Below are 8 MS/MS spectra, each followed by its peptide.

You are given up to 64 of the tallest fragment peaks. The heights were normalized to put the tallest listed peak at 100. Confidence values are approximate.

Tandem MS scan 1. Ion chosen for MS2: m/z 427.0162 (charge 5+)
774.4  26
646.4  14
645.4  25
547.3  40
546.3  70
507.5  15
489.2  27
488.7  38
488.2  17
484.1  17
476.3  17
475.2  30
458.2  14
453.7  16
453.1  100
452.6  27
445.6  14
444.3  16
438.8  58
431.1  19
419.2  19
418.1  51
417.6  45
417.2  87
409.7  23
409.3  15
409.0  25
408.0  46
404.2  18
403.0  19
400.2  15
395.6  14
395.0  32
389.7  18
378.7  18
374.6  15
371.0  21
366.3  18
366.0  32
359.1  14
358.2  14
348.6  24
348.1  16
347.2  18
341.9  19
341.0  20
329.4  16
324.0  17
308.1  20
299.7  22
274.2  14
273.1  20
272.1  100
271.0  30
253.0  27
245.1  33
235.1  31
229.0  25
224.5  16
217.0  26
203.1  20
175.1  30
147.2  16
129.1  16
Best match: ADTHDVHGAALGPDEVAATRK (high)
What each peak is:
m/z 147.2: y1
m/z 475.2: y4
m/z 546.3: y5
m/z 645.4: y6
m/z 774.4: y7
m/z 417.2: b8^2+
m/z 488.7: b10^2+
m/z 129.1: y1-H2O
m/z 452.6: b9^2+ or y14^3+

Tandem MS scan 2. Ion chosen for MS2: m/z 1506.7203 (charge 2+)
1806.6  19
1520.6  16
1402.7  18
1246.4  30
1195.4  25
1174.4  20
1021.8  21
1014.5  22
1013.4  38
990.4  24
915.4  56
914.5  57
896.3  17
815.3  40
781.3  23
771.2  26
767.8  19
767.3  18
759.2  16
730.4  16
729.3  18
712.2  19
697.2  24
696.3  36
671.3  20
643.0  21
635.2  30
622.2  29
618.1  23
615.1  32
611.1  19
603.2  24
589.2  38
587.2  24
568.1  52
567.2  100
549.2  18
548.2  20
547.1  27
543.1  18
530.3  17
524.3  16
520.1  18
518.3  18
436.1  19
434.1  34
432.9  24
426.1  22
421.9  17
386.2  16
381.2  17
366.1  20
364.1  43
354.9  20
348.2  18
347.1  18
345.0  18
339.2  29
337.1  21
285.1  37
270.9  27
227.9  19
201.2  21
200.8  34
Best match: SIYVGNLSYDVTQDDLSEVFAEYGTVK (fairly high)
What each peak is:
m/z 347.1: y3
m/z 567.2: y5
m/z 696.3: y6
m/z 767.3: y7
m/z 914.5: y8
m/z 1013.4: y9
m/z 200.8: b2
m/z 364.1: b3
m/z 520.1: b5
m/z 386.2: y4-H2O
m/z 729.3: b7-H2O or y13^2+
m/z 1014.5: y9 isotope

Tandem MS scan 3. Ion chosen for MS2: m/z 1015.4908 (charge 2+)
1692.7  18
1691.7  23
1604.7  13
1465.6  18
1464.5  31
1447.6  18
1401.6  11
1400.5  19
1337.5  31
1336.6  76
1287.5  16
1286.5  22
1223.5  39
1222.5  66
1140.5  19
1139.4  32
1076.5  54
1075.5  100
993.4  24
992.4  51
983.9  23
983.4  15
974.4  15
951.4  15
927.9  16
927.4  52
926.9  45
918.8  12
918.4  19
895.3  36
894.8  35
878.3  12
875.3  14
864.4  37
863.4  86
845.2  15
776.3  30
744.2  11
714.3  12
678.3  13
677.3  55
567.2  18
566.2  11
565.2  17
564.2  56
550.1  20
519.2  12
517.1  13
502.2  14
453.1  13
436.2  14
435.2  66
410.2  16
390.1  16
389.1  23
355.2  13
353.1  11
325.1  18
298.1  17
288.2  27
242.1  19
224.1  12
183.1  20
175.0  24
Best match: IPSGM[Oxidation]QNFM[Oxidation]ESVLEFIR (high)
What each peak is:
m/z 175.0: y1
m/z 288.2: y2
m/z 435.2: y3
m/z 564.2: y4
m/z 677.3: y5
m/z 776.3: y6
m/z 863.4: y7
m/z 992.4: y8
m/z 1139.4: y9
m/z 1286.5: y10
m/z 1400.5: y11
m/z 298.1: b3
m/z 355.2: b4
m/z 502.2: b5
m/z 744.2: b7
m/z 974.4: y8-H2O
m/z 183.1: a2
m/z 436.2: y3 isotope
m/z 565.2: y4 isotope
m/z 678.3: y5 isotope
m/z 864.4: y7 isotope
m/z 993.4: y8 isotope
m/z 1140.5: y9 isotope
m/z 1287.5: y10 isotope
m/z 1401.6: y11 isotope

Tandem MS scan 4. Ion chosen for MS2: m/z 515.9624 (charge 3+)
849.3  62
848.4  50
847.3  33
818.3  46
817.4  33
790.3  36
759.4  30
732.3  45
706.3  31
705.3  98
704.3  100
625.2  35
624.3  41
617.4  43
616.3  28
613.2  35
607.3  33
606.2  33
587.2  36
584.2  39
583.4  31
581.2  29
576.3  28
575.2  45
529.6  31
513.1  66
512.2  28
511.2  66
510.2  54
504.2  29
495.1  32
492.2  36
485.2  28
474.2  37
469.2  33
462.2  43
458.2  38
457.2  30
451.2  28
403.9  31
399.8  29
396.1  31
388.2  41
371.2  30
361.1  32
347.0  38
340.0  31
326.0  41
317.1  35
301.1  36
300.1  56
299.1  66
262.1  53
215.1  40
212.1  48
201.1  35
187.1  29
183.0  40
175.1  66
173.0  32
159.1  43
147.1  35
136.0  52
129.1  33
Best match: KVATIESLELTVDK (high)
What each peak is:
m/z 147.1: y1
m/z 262.1: y2
m/z 361.1: y3
m/z 462.2: y4
m/z 575.2: y5
m/z 704.3: y6
m/z 817.4: y7
m/z 299.1: b3
m/z 485.2: a5
m/z 624.3: y11^2+ or b6-H2O
m/z 510.2: parent-H2O^3+

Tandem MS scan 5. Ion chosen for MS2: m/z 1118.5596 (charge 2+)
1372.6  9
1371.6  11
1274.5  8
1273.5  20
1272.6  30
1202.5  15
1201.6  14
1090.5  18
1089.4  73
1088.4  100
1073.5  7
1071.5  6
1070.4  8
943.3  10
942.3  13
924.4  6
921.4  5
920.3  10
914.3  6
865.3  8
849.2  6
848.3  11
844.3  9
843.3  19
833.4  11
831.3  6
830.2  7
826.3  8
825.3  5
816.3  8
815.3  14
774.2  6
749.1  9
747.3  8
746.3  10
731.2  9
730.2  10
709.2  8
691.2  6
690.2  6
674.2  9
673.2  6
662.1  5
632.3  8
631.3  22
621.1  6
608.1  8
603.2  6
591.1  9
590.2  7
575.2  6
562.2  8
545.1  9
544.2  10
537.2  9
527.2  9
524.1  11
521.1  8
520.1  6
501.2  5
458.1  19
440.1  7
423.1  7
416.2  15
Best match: GVTSGYDNAVALPASSDSQGLVK (high)
What each peak is:
m/z 416.2: y4
m/z 544.2: y5
m/z 631.3: y6
m/z 746.3: y7
m/z 833.4: y8
m/z 920.3: y9
m/z 1088.4: y11
m/z 1201.6: y12
m/z 1272.6: y13
m/z 1371.6: y14
m/z 865.3: b9
m/z 527.2: y5-NH3
m/z 815.3: y8-H2O
m/z 1070.4: y11-H2O
m/z 662.1: b7-H2O
m/z 848.3: b9-NH3
m/z 537.2: a6
m/z 632.3: y6 isotope
m/z 849.2: b9-NH3 isotope
m/z 921.4: y9 isotope
m/z 1089.4: y11 isotope
m/z 1273.5: y13 isotope
m/z 1372.6: y14 isotope

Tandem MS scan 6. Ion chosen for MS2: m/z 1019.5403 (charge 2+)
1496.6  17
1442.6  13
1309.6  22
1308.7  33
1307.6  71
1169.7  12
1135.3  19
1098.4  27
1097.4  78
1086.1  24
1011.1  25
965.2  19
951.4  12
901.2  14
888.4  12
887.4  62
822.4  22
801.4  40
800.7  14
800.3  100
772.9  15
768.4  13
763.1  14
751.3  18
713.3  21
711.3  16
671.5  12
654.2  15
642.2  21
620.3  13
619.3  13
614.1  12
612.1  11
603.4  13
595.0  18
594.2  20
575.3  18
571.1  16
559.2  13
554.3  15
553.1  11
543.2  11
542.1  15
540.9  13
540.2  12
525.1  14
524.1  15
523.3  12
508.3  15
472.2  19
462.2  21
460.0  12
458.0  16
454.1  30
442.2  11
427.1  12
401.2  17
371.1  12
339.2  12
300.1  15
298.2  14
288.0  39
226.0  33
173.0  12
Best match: TADLAASTPLPLSPQIDAEK (high)
What each peak is:
m/z 462.2: y4
m/z 575.3: y5
m/z 800.3: y7
m/z 887.4: y8
m/z 1097.4: y10
m/z 1307.6: y12
m/z 173.0: b2
m/z 288.0: b3
m/z 401.2: b4
m/z 472.2: b5
m/z 543.2: b6
m/z 454.1: b5-H2O
m/z 713.3: b8-H2O
m/z 888.4: y8 isotope
m/z 1098.4: y10 isotope
m/z 1308.7: y12 isotope

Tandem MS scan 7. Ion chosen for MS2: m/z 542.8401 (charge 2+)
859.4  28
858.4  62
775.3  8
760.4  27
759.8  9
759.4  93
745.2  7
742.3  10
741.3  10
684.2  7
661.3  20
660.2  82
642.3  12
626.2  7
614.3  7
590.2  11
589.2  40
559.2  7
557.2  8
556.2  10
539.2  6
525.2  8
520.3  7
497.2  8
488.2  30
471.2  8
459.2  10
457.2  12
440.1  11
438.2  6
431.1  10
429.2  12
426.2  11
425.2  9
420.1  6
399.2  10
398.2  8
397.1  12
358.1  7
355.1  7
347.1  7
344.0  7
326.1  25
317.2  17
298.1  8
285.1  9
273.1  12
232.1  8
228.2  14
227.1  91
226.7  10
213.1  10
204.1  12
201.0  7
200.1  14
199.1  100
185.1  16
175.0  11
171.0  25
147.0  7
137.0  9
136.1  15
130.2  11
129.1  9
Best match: LLVVATGNLGK (high)
What each peak is:
m/z 147.0: y1
m/z 204.1: y2
m/z 317.2: y3
m/z 431.1: y4
m/z 488.2: y5
m/z 589.2: y6
m/z 660.2: y7
m/z 759.4: y8
m/z 858.4: y9
m/z 227.1: b2
m/z 326.1: b3
m/z 425.2: b4
m/z 129.1: y1-H2O
m/z 471.2: y5-NH3
m/z 642.3: y7-H2O
m/z 741.3: y8-H2O
m/z 742.3: y8-NH3
m/z 199.1: a2
m/z 298.1: a3
m/z 590.2: y6 isotope
m/z 661.3: y7 isotope
m/z 859.4: y9 isotope

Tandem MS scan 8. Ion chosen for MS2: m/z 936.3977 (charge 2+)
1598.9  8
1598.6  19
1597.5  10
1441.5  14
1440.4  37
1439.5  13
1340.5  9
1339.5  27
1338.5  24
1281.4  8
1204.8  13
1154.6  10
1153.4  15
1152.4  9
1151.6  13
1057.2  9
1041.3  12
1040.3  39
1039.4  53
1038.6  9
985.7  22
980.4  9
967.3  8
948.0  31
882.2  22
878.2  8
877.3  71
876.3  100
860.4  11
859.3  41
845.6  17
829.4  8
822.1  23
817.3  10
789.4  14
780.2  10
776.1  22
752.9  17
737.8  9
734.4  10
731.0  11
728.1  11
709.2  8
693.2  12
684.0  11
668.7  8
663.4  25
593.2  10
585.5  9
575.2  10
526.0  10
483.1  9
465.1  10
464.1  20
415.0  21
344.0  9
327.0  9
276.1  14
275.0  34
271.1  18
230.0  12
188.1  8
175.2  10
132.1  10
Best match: NC[Carbamidomethyl]SATGELYPWESSDR (high)
What each peak is:
m/z 175.2: y1
m/z 464.1: y4
m/z 593.2: y5
m/z 876.3: y7
m/z 1039.4: y8
m/z 1152.4: y9
m/z 1281.4: y10
m/z 1338.5: y11
m/z 1439.5: y12
m/z 1597.5: y14
m/z 275.0: b2
m/z 575.2: y5-H2O
m/z 859.3: y7-NH3
m/z 344.0: b3-H2O
m/z 415.0: b4-H2O
m/z 860.4: y7-NH3 isotope
m/z 877.3: y7 isotope
m/z 1040.3: y8 isotope

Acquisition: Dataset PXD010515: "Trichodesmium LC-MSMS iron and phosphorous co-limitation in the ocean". The specimen is from Trichodesmium erythraeum IMS101. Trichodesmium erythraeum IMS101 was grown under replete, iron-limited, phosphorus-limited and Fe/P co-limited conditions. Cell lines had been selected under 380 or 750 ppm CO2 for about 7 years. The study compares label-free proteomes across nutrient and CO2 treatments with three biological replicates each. Recorded for this sample: strain: IMS101. Protease used: trypsin. Instrument = Orbitrap Fusion. Low-resolution MS/MS; allow 0.5 m/z on fragment masses.